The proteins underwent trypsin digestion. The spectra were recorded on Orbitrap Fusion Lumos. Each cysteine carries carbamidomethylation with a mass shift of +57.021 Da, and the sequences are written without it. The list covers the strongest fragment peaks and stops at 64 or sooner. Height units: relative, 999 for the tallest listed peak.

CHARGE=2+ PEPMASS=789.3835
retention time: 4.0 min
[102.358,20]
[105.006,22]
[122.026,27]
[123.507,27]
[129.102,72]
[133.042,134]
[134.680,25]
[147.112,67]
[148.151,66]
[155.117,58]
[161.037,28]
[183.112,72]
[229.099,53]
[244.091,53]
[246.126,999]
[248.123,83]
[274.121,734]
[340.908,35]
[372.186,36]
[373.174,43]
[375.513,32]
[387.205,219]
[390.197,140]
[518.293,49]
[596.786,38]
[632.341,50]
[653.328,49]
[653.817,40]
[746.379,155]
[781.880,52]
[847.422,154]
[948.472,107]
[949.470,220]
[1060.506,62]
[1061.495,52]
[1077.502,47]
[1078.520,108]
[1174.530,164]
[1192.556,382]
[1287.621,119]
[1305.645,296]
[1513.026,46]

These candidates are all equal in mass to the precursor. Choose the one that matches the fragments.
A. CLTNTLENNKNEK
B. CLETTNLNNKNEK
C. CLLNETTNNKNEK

C: CLLNETTNNKNEK.

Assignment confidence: 0.99
Ion assignments:
129.102	y1-H2O
133.042	a1
147.112	y1
244.091	internal NE
246.126	a2
274.121	b2
372.186	y3-H2O
373.174	y3-NH3
387.205	b3
390.197	y3
518.293	y4
632.341	y5
746.379	y6
847.422	y7
948.472	y8
1077.502	y9
1174.530	y10-NH3
1287.621	y11-NH3